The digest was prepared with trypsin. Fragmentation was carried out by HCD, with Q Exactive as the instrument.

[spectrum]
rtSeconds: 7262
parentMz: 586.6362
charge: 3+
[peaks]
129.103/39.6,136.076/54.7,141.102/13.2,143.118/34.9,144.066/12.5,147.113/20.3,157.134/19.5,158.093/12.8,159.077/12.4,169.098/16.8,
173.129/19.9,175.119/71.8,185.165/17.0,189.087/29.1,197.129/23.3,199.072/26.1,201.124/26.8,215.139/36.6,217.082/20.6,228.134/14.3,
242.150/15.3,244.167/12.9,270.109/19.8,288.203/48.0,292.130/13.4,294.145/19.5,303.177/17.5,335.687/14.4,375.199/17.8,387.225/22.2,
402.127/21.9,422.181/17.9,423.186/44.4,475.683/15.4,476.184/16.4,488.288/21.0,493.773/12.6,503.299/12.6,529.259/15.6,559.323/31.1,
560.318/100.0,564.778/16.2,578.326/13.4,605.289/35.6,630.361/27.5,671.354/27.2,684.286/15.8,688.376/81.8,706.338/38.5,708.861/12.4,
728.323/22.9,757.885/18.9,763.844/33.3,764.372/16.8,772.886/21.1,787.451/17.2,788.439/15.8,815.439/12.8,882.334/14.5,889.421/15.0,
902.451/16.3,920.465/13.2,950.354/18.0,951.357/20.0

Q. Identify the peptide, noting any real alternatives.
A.
- [+57.0215]-TYSQHVVANAAALAER [0.90]

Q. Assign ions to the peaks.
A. 136.076 (imm(Y)); 158.093 (y1-NH3+); 159.077 (b1+); 175.119 (y1+); 294.145 (a2+); 375.199 (y3+); 488.288 (y4+); 529.259 (b9++); 559.323 (y5+); 564.778 (b10++); 630.361 (y6+); 815.439 (y8+)

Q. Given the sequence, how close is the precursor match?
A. Referenced to the computed m/z of 586.6358, the error is +0.6 ppm.

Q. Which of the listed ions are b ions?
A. b1, b9 and b10.